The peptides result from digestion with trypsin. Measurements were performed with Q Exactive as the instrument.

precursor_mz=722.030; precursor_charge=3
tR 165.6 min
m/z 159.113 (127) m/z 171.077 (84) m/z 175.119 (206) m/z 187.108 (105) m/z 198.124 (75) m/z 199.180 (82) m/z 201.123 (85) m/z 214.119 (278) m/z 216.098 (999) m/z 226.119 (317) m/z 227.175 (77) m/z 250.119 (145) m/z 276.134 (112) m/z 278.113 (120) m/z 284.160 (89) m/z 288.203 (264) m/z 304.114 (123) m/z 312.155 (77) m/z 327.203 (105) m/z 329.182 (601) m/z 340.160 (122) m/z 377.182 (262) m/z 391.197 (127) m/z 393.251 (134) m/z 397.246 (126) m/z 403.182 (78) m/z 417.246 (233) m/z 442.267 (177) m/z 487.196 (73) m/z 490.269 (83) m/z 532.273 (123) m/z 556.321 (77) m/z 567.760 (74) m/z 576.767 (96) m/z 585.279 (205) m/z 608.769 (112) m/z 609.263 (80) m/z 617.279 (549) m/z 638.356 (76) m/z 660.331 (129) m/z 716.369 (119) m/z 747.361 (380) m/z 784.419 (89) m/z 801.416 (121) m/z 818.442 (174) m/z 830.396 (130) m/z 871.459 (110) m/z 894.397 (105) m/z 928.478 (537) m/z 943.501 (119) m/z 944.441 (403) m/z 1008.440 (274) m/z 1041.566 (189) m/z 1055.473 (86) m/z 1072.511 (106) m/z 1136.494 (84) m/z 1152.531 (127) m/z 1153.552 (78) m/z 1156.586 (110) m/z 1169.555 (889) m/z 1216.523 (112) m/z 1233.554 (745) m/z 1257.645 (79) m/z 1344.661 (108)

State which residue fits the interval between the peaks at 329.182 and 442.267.
That is a gap of 113.085, so it matches leucine or isoleucine (L/I) (residue mass 113.084).

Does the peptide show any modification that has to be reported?
Yes. Mods: oxidation on M12.

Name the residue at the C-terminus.
Arginine [R].

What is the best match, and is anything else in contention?
TNLIVNYLPQNM(ox)SQDELR [0.99]

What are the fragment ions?
ion	m/z
y1	175.12
y2	288.20
y3	417.25
y4	532.27
y5	660.33
y6	747.36
y7	894.40
y8	1008.44
y9	1136.49
y10	1233.55
y10^2	617.28
b2	216.10
b3	329.18
b4	442.27
b7	818.44
y7-64	830.40
y8-64	944.44
y10-64	1169.56
y10-17	1216.52
y10-64^2	585.28
y10-17^2	608.77
b3-17	312.16
b6-17	638.36
b7-17	801.42
internal PQ-28	198.12
internal LI-28	199.18
internal VN	214.12
internal PQ	226.12
internal LI	227.18
internal NY-28	250.12
internal NY	278.11
internal IVN	327.20
internal PQN	340.16
internal VNY	377.18
internal NYL	391.20
internal PQNM(ox)	487.20
internal IVNY	490.27

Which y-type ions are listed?
y1, y2, y3, y4, y5, y6, y7, y8, y9 and y10.

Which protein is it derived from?
ELAV-like protein 1a isoform X1 (elavl1a, A0AC58GEJ1), residues 34 to 51.

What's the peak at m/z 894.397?
The ion y7 gives the peak at m/z 894.397; it corresponds to the last 7 residues (MSQDELR), charge 1+.